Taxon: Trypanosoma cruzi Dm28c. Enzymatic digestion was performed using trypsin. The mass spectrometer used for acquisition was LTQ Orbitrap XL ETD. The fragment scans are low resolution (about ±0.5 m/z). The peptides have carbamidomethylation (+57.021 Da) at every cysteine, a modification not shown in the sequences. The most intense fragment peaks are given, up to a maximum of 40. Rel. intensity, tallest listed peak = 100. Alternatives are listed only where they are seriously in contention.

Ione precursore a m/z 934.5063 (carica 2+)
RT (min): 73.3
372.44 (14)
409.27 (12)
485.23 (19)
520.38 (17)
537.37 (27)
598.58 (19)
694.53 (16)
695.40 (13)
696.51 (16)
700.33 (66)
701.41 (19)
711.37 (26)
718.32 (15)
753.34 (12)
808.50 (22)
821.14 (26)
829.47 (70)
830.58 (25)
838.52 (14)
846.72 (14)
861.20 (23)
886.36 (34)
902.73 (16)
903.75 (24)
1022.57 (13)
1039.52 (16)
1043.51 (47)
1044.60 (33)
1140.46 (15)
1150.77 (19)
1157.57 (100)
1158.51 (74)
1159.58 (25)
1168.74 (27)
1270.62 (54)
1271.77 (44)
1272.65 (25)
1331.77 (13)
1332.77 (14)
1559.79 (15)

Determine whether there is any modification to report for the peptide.
No, nothing to report.

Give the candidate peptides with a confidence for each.
LLEEILNLTEYQVYK [99%]

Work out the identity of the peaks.
y9 1157.57 | y9 isotope 1158.51 | y6 829.47 | y5 700.33 | y10 1270.62 | y8 1043.51 | y10 isotope 1271.77 | y8 isotope 1044.60 | b10 1168.74 | y4 537.37 | b6 711.37 | y6 isotope 830.58 | b7-NH3 808.50 | b4 485.23 | y5 isotope 701.41 | b9 1039.52 | y9-NH3 1140.46 | b11 isotope 1332.77 | b9-NH3 1022.57 | b11 1331.77 | y3 409.27

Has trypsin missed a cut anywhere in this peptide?
Zero.

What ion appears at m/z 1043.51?
Identity of m/z 1043.51: y8 - the last 8 residues (LTEYQVYK), charge 1+.

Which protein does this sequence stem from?
Retrotransposon hot spot (RHS) protein (TCDM_12365, V5B362), residues 114 to 128.

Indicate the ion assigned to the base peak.
The peak at m/z 1157.57 is assigned to y9, which represents the last 9 residues (NLTEYQVYK), charge 1+.